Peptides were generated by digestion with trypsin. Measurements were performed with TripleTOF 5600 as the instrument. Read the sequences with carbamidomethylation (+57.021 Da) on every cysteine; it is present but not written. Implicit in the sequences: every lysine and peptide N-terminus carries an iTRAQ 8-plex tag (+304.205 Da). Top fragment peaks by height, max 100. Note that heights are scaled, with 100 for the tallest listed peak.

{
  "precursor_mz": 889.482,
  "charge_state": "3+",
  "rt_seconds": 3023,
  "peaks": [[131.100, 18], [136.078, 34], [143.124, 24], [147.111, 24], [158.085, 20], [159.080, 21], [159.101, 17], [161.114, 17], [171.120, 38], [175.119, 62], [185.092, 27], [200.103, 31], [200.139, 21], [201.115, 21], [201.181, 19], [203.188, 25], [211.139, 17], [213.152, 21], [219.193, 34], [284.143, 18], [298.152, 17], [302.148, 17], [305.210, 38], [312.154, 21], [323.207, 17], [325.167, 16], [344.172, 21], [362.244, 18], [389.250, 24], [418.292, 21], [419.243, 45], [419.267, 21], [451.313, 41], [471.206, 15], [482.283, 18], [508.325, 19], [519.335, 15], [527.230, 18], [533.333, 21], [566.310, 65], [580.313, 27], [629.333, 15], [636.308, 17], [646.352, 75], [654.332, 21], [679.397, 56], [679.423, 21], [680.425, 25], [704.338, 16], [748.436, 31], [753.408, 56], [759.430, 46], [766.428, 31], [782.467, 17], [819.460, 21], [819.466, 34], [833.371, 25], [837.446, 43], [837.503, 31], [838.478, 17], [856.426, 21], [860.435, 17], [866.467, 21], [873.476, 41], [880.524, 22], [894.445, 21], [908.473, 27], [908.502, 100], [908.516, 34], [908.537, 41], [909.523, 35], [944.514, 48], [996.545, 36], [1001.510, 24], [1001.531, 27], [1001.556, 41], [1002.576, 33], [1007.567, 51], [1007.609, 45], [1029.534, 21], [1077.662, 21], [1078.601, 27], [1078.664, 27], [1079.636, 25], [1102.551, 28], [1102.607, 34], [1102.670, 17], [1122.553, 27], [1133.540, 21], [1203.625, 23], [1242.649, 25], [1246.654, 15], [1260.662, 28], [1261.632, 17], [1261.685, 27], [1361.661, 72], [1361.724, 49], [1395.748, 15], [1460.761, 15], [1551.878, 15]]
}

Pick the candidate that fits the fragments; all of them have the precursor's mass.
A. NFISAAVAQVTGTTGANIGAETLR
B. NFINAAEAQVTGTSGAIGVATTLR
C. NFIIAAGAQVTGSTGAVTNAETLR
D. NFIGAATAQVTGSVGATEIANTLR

Answer: A, NFISAAVAQVTGTTGANIGAETLR. The number of matched b and y ions is 16 for A, 5 for B, 3 for C and 3 for D.

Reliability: 0.99
Marked peaks: 175.119 = y1, 389.250 = y3, 646.352 = y6, 759.430 = y7, 873.476 = y8, 944.514 = y9, 1001.531 = y10, 1203.625 = y12, 1260.662 = y13, 1361.724 = y14, 1460.761 = y15, 679.397 = b3, 766.428 = b4, 908.516 = b6, 1007.567 = b7, 1078.601 = b8, 629.333 = y6-NH3, 1242.649 = y13-H2O, 748.436 = b4-H2O, 819.466 = b5-H2O, 305.210 = whole tag, 909.523 = b6 iso1